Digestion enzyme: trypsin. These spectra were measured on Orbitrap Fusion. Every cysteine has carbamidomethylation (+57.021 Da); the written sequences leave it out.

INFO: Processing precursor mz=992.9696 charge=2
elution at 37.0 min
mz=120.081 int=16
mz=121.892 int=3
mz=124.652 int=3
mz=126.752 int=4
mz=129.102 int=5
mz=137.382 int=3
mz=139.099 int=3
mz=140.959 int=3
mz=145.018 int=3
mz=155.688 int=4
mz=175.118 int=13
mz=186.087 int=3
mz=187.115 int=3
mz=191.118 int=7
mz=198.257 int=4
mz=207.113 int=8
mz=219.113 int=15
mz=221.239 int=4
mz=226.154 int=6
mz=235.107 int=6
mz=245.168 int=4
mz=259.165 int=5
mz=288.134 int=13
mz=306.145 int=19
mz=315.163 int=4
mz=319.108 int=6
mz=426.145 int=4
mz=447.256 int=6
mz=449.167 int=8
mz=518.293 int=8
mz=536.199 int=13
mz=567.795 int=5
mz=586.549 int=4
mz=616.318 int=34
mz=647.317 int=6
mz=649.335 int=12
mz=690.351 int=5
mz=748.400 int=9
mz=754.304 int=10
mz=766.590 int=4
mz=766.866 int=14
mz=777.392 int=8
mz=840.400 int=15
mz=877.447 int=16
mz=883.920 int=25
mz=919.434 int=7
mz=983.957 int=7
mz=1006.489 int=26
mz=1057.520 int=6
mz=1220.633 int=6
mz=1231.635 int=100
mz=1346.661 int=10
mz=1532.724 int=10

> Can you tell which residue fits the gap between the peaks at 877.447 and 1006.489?
The separation is 129.042, consistent with glutamate (E) at residue mass 129.043.

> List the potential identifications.
#1 FASFGEDPKEEVMTLER	confident, 99%

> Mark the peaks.
175.118 (y1), 518.293 (y4), 649.335 (y5), 748.400 (y6), 877.447 (y7), 1006.489 (y8), 567.795 (y9²⁺), 1231.635 (y10), 616.318 (y10²⁺), 1346.661 (y11), 1532.724 (y13), 766.866 (y13²⁺), 840.400 (y14²⁺), 883.920 (y15²⁺), 919.434 (y16²⁺), 219.113 (b2), 306.145 (b3), 754.304 (b7), 288.134 (b3-H2O), 191.118 (a2), 983.957 (p-H2O²⁺), 207.113 (internal SF-CO), 226.154 (internal PK), 235.107 (internal SF), 449.167 (internal FGED), 120.081 (imm. F)

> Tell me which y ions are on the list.
y1, y4, y5, y6, y7, y8, y9, y10, y11, y13, y14, y15 and y16.

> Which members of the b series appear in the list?
b2, b3 and b7.

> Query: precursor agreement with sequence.
Theory gives m/z 992.9697; the error is then -0.1 ppm.